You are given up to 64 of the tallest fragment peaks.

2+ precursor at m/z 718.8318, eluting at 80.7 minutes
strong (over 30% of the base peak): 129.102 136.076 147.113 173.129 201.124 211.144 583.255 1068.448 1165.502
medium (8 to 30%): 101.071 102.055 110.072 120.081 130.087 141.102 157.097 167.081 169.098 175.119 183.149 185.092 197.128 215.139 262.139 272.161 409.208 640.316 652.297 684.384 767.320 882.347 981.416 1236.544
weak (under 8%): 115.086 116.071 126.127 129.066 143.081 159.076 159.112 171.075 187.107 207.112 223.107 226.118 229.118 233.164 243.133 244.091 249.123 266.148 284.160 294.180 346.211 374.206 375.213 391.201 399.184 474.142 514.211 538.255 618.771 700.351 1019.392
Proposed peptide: SIAPSVDDNEFDK
How sure: firm, 99%
Elemental formula: C61H93N15O25
Monoisotopic mass: 1435.6467 Da
Error: +1.6 ppm
Bond coverage: 11 of 12
Species: Caenorhabditis elegans
Neutral mass: 1435.649 Da
Order not shown by the fragments: S1-I2
Fragment matches: 147.113 y1, 262.139 y2, 409.208 y3, 538.255 y4, 652.297 y5, 767.320 y6, 882.347 y7, 981.416 y8, 1068.448 y9, 1165.502 y10, 583.255 y10++, 1236.544 y11, 618.771 y11++, 201.124 b2, 272.161 b3, 129.102 y1-H2O, 130.087 y1-NH3, 391.201 y3-H2O, 173.129 a2, 141.102 internal AP-CO, 157.097 internal PS-CO, 159.112 internal SV-CO, 167.081 internal PS-H2O, 169.098 internal AP, 185.092 internal PS, 187.107 internal SV, 244.091 internal NE, 266.148 internal PSV-H2O, 284.160 internal PSV, 399.184 internal PSVD, 514.211 internal PSVDD, 102.055 imm E, 120.081 imm F

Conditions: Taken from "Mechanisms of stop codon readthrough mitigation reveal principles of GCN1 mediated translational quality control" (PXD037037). The study covers Caenorhabditis elegans and Homo sapiens. Protease: trypsin. Recorded with HCD fragmentation (instrument: Q Exactive HF).